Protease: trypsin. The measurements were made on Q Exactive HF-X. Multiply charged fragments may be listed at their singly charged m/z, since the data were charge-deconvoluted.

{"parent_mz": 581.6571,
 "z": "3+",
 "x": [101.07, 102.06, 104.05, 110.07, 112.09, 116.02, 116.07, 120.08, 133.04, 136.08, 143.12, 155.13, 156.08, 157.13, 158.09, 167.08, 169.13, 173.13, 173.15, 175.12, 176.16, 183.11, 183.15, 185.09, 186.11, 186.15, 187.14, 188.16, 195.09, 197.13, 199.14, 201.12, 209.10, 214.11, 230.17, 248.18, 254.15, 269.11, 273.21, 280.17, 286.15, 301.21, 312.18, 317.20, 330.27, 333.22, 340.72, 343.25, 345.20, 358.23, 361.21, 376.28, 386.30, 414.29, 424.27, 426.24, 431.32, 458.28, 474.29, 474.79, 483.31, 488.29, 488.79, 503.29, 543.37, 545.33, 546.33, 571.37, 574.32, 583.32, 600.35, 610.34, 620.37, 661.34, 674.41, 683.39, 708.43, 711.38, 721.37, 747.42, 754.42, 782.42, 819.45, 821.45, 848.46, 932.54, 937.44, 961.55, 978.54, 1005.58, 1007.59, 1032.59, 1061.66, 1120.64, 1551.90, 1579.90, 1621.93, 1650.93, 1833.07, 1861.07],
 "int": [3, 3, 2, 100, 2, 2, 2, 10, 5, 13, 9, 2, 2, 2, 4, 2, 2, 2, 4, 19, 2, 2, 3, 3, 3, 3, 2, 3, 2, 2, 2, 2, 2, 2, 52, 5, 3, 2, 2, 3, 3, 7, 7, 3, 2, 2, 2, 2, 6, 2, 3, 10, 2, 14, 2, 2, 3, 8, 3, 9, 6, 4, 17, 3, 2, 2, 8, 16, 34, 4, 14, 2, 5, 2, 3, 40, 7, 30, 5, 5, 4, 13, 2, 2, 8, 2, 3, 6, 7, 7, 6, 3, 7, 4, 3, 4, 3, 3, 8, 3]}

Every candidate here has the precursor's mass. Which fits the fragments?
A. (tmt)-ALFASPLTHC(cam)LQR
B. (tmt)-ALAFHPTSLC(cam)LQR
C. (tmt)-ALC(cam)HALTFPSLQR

Answer: C
Count of matched b and y ions: 3 for A, 4 for B and 12 for C.

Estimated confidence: 99%
Ion assignments: immonium Q 101.07, immonium H 110.07, immonium R-NH3 112.09, immonium F 120.08, immonium C(cam) 133.04, y1-NH3 158.09, internal PS-H2O 167.08, internal SL-CO 173.13, y1 175.12, internal SL-H2O 183.11, internal PS 185.09, internal SL 201.12, internal HA 209.10, intact tag 230.17, a1 273.21, y2-NH3 286.15, b1 301.21, a2 386.30, b2 414.29, internal PSLQ 426.24, y4 503.29, a3 546.33, b3 574.32, y5-NH3 583.32, y5 600.35, a4 683.39, b4 711.38, y6 747.42, a5 754.42, b5 782.42, y7 848.46, y8 961.55, b7-H2O 978.54, y9 1032.59